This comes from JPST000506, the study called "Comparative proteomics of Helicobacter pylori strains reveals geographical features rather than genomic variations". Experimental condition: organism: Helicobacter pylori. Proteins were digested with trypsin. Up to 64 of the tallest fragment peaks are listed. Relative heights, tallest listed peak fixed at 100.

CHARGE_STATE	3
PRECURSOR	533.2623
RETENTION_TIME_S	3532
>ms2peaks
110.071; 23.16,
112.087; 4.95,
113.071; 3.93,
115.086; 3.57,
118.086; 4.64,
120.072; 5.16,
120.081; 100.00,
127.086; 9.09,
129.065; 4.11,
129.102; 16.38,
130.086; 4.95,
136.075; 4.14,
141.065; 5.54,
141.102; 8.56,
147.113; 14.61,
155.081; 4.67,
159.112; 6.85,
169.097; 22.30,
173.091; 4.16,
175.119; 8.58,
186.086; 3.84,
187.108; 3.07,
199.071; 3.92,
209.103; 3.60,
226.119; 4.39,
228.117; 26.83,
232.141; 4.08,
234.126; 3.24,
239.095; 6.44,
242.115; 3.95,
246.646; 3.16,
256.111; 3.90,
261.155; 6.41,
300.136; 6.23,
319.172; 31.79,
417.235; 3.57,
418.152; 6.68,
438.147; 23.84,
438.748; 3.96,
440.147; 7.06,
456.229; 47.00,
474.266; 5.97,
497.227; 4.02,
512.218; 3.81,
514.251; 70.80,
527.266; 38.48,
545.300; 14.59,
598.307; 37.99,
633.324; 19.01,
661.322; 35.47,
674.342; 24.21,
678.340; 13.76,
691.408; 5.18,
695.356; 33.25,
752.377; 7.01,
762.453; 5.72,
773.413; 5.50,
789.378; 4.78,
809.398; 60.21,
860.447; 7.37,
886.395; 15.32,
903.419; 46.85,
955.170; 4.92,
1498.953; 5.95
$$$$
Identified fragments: y1 175.119; y3 319.172; y4 456.229; y5 527.266; y6 598.307; y7 695.356; y8 752.377; y9 809.398; b3 514.251; b4 661.322; b5 789.378; b7 903.419; b3-NH3 497.227; b7-NH3 886.395; a4 633.324; internal GP-CO 127.086; internal PA-CO 141.102; internal GP 155.081; internal PA 169.097; internal QG 186.086; internal AH 209.103; internal GPA 226.119; immonium H 110.071; immonium R-NH3 112.087; immonium F 120.081
Best candidate: (cam)-RWNFQGGPAAHGSR
Match probability: 0.70
Also possible: something else (confidence 0.30)
Precursor neutral mass: 1596.765 Da